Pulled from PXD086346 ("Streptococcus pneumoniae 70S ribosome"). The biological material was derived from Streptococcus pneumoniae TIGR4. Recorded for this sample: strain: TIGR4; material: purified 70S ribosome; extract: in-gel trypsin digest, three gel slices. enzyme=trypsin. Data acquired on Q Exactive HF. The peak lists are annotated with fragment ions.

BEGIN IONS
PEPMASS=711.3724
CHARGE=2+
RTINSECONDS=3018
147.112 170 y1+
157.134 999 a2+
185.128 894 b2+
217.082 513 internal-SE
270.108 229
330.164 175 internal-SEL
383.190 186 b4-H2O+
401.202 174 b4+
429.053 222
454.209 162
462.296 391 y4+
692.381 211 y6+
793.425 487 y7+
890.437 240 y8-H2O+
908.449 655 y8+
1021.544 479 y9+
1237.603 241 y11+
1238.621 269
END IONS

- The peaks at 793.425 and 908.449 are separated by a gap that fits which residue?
  That is a gap of 115.024, so it matches aspartate (D) (residue mass 115.027).

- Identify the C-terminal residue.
  It is lysine (K).

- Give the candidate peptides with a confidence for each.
  IASELDTTETTLK
Probability correct: 0.99
Alternatives: -

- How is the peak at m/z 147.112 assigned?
  The peak at m/z 147.112 is y1+: the last residue (K), charge 1+.